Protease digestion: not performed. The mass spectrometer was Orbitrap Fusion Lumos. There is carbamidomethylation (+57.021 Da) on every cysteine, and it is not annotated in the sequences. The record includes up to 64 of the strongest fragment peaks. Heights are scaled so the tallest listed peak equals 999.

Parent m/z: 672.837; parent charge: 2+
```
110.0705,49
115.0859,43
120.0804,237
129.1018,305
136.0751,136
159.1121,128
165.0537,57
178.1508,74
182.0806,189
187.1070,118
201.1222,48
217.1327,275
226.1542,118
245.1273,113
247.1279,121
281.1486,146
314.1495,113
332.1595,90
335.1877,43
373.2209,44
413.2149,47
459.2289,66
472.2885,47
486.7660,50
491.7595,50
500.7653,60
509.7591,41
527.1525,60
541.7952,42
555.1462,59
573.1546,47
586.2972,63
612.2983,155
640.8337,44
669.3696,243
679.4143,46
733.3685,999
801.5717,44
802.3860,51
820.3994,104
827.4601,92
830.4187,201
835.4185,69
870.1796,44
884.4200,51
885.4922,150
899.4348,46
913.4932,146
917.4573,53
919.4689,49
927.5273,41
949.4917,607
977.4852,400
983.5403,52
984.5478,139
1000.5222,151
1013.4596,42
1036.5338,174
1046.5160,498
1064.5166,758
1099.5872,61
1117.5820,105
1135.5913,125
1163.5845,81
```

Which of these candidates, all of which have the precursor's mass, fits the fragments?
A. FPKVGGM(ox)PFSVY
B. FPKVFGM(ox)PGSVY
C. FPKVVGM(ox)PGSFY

A = FPKVGGM(ox)PFSVY. Tally of matched b and y ions: 11 for A, 8 for B and 5 for C.

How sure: very strong, 99%
Peak assignments: Imm-F (120.0804); Imm-Y (136.0751); int. SV-28 (159.1121); y1 (182.0806); int. SV (187.1070); a2 (217.1327); int. PK (226.1542); b2 (245.1273); y2 (281.1486); int. PFS-18 (314.1495); int. PFS (332.1595); b3 (373.2209); b4 (472.2885); int. PKVGGM(ox) (586.2972); y5 (612.2983); parent-64^2+ (640.8337); b7-64 (669.3696); b7 (733.3685); b8 (830.4187); b9-64 (913.4932); a9 (949.4917); b9 (977.4852); b10-64 (1000.5222); y10-64 (1036.5338); b10-18 (1046.5160); b10 (1064.5166); b11-64 (1099.5872); a11 (1135.5913); b11 (1163.5845)